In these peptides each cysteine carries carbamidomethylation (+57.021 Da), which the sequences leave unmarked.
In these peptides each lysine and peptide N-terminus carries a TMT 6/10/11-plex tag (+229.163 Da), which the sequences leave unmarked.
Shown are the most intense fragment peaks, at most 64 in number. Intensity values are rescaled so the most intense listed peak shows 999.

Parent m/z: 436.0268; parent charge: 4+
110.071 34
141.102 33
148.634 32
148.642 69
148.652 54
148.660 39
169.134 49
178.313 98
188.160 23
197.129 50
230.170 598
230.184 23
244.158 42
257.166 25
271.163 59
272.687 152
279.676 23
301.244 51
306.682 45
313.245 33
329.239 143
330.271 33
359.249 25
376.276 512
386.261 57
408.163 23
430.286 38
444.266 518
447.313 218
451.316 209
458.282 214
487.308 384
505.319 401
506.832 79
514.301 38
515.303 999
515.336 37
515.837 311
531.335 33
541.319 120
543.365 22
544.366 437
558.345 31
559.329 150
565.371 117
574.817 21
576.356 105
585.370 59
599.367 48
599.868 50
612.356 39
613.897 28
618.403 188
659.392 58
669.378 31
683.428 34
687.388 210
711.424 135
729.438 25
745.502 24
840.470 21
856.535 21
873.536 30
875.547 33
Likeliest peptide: VDAPVEKPAK, probability 0.99
Modifications: only the fixed ones; Molecular formula: C71[13C]12H140N15[15N]3O21; Precursor mass error: +1.5 ppm; Bonds covered: 9 of 9; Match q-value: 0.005; Residues whose order the peaks leave open: none
Assigned peaks:
ion	m/z
internal PV-CO	169.134
internal PV	197.129
whole tag	230.170
y3^2	272.687
a1	301.244
b1	329.239
y1-NH3	359.249
y1	376.276
y2-NH3	430.286
b2	444.266
y2	447.313
y4^2	451.316
a3	487.308
y5-H2O^2	506.832
b3	515.303
y5^2	515.837
y3	544.366
y6^2	565.371
b7^2	599.367
b7^2+i	599.868
b4	612.356
y7^2	613.897
a5	683.428
b5	711.424
b6	840.470

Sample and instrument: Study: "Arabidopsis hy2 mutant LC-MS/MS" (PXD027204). Taxon: Arabidopsis thaliana. Sample details: strain: Col-4; material: seedlings; genotype: wild type; medium: half-strength Murashige and Skoog, 1% sucrose, agar; fraction: 5. enzyme=trypsin. How were the spectra acquired? On Orbitrap Fusion Lumos, using HCD.